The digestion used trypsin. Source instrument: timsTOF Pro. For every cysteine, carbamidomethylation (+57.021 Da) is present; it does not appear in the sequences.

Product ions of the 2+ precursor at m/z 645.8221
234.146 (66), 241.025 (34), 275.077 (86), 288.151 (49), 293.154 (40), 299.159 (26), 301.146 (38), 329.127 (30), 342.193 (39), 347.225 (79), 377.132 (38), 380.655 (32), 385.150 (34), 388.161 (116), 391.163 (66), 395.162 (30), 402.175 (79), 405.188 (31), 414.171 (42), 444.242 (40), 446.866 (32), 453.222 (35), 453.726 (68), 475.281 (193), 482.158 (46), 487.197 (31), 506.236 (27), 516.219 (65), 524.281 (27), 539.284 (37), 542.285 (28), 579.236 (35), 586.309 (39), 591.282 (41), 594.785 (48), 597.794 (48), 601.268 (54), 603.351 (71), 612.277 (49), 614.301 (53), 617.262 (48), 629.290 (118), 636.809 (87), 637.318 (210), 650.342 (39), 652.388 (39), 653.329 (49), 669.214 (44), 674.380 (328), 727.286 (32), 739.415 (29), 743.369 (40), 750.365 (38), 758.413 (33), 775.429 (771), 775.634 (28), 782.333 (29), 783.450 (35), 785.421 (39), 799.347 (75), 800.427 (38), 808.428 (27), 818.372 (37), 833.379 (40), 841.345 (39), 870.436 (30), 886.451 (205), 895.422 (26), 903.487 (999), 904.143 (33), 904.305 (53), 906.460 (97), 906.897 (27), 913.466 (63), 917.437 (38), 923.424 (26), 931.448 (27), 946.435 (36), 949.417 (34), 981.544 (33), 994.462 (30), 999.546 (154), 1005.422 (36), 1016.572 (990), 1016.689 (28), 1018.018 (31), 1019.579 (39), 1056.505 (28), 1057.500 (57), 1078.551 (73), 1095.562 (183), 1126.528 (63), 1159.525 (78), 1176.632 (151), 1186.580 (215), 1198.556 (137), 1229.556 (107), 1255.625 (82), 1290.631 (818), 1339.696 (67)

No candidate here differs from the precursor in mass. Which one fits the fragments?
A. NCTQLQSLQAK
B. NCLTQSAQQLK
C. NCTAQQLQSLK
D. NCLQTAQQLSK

Candidate D, NCLQTAQQLSK. Match counts for b and y ions: 4 for A, 6 for B, 4 for C and 13 for D.

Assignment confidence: 99%
Peak annotations: 234.146 -> y2; 347.225 -> y3; 475.281 -> y4; 603.351 -> y5; 674.380 -> y6; 775.429 -> y7; 903.487 -> y8; 1016.572 -> y9; 275.077 -> b2; 388.161 -> b3; 516.219 -> b4; 617.262 -> b5; 1057.500 -> b9; 586.309 -> y5-NH3; 758.413 -> y7-NH3; 886.451 -> y8-NH3; 999.546 -> y9-NH3; 799.347 -> b7-NH3; 1126.528 -> b10-H2O; 636.809 -> parent-H2O^2; 637.318 -> parent-NH3^2; 1290.631 -> parent; 301.146 -> int QTA; 402.175 -> int CLQ